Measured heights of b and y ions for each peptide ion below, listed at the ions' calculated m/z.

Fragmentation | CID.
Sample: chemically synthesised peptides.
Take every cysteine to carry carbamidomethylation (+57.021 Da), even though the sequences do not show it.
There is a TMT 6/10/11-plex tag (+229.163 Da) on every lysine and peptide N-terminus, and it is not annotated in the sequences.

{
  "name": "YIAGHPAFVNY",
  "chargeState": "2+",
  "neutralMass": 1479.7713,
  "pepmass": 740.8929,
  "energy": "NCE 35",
  "peakList": [[296.124, 3, "y2"], [386.221, 15, "b5^2+"], [393.234, 4, "b1"], [395.193, 1, "y3"], [434.748, 6, "b6^2+"], [470.266, 50, "b7^2+"], [506.318, 6, "b2"], [542.261, 3, "y4"], [543.800, 100, "b8^2+"], [577.355, 6, "b3"], [593.335, 92, "b9^2+"], [634.376, 15, "b4"], [650.356, 43, "b10^2+"], [710.351, 40, "y6"], [771.435, 75, "b5"], [868.488, 1, "b6"], [904.431, 1, "y8"], [939.525, 13, "b7"], [975.468, 2, "y9"], [1086.593, 5, "b8"], [1088.552, 2, "y10"], [1185.662, 3, "b9"]]
}

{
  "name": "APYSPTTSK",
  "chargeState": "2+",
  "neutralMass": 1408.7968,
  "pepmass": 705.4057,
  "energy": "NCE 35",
  "peakList": [[301.207, 37, "b1"], [376.276, 9, "y1"], [398.260, 1, "b2"], [425.248, 2, "y6^2+"], [463.308, 8, "y2"], [555.306, 7, "y8^2+"], [561.323, 7, "b3"], [564.355, 6, "y3"], [648.355, 19, "b4"], [665.403, 5, "y4"], [762.456, 35, "y5"], [846.456, 2, "b6"], [849.488, 11, "y6"], [947.504, 2, "b7"], [1012.551, 2, "y7"], [1034.536, 5, "b8"], [1109.604, 100, "y8"]]
}

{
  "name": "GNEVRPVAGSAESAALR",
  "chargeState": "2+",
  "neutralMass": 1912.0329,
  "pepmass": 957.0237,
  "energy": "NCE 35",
  "peakList": [[287.192, 4, "b1"], [288.203, 2, "y2"], [359.240, 2, "y3"], [401.235, 12, "b2"], [402.714, 4, "y8^2+"], [430.277, 4, "y4"], [517.309, 56, "y5"], [526.806, 4, "b8^2+"], [530.277, 36, "b3"], [598.833, 5, "b10^2+"], [629.346, 11, "b4"], [634.351, 5, "b11^2+"], [642.855, 2, "y13^2+"], [646.352, 7, "y6"], [692.389, 87, "y14^2+"], [698.873, 31, "b12^2+"], [717.389, 4, "y7"], [742.389, 32, "b13^2+"], [756.910, 2, "y15^2+"], [777.907, 48, "b14^2+"], [785.447, 32, "b5"], [804.421, 12, "y8"], [813.426, 91, "b15^2+"], [813.932, 7, "y16^2+"], [861.442, 33, "y9"], [869.968, 55, "b16^2+"], [882.500, 6, "b6"], [932.480, 24, "y10"], [981.568, 4, "b7"], [1031.548, 3, "y11"], [1052.605, 3, "b8"], [1109.626, 3, "b9"], [1128.601, 100, "y12"], [1196.658, 4, "b10"], [1267.696, 11, "b11"], [1383.770, 15, "y14"], [1396.738, 39, "b12"], [1483.770, 5, "b13"], [1554.807, 2, "b14"], [1625.844, 7, "b15"], [1626.856, 6, "y16"], [1738.929, 30, "b16"]]
}

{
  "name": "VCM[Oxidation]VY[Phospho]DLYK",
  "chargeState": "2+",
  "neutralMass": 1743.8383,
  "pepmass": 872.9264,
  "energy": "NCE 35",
  "peakList": [[329.239, 17, "b1"], [376.276, 31, "y1"], [489.269, 15, "b2"], [539.339, 18, "y2"], [636.305, 6, "b3"], [652.423, 100, "y3"], [708.811, 3, "y8^2+"], [735.373, 7, "b4"], [767.450, 7, "y4"], [978.403, 3, "b5"], [1010.480, 8, "y5"], [1093.430, 45, "b6"], [1109.548, 11, "y6"], [1206.514, 8, "b7"], [1256.583, 5, "y7"], [1369.577, 15, "b8"], [1416.614, 5, "y8"]]
}

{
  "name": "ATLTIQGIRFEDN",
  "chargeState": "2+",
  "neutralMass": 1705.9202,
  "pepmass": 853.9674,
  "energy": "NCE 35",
  "peakList": [[301.207, 2, "b1"], [402.255, 3, "b2"], [515.339, 4, "b3"], [592.372, 7, "b9^2+"], [616.387, 5, "b4"], [665.906, 2, "b10^2+"], [680.300, 2, "y5"], [729.471, 5, "b5"], [730.427, 12, "b11^2+"], [787.941, 100, "b12^2+"], [857.529, 3, "b6"], [914.551, 4, "b7"], [978.464, 2, "y8"], [1027.635, 4, "b8"], [1091.548, 2, "y9"], [1192.596, 3, "y10"], [1305.680, 2, "y11"], [1406.727, 3, "y12"]]
}

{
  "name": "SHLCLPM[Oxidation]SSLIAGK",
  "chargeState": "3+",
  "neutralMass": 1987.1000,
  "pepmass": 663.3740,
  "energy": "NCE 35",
  "peakList": [[364.192, 2, "b4^2+"], [376.276, 6, "y1"], [420.734, 2, "b5^2+"], [433.297, 54, "y2"], [454.261, 1, "b2"], [469.260, 1, "b6^2+"], [504.334, 54, "y3"], [542.778, 10, "b7^2+"], [567.345, 2, "b3"], [574.831, 9, "y9^2+"], [586.294, 7, "b8^2+"], [617.418, 42, "y4"], [629.810, 9, "b9^2+"], [631.373, 5, "y10^2+"], [686.352, 32, "b10^2+"], [711.388, 2, "y11^2+"], [727.376, 3, "b4"], [730.502, 8, "y5"], [742.894, 86, "b11^2+"], [778.412, 100, "b12^2+"], [806.923, 10, "b13^2+"], [817.534, 2, "y6"], [840.460, 23, "b5"], [904.567, 3, "y7"], [1148.655, 1, "y9"]]
}